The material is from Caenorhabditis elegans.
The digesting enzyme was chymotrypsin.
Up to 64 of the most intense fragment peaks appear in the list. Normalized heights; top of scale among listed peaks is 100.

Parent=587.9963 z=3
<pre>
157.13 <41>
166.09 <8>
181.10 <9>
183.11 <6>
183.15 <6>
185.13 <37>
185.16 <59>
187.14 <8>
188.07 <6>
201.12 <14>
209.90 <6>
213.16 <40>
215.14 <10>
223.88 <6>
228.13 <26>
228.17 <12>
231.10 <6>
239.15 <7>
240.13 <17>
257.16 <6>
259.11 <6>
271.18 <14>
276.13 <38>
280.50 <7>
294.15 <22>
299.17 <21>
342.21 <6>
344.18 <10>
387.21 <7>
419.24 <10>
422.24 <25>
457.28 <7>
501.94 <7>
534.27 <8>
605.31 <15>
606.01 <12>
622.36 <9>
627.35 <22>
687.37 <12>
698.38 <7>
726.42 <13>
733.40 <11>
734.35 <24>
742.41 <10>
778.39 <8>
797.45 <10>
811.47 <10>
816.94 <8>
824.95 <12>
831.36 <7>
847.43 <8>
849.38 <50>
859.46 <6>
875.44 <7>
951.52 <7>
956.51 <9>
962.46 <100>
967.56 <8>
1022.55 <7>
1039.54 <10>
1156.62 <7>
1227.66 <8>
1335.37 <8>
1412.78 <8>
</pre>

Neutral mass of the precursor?
The value is 1760.967 Da, the product of (m/z − 1.00728) and 3.

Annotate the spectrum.
157.13 [a_2], 276.13 [y_2-H2O], 185.13 [b_2], 228.13 [GGL internal], 422.24 [y_3], 294.15 [y_2], 299.17 [b_4], 271.18 [a_4], 726.42 [b_15-NH3++], 824.95 [y_16++], 811.47 [b_9], 622.36 [y_5], 166.09 [y_1], 457.28 [TVKQ internal], 1022.55 [y_9], 951.52 [y_8]

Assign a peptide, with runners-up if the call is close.
IAGGLAEKAVTETVKQF
Estimated probability: 99%

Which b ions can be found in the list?
b2, b4 and b9.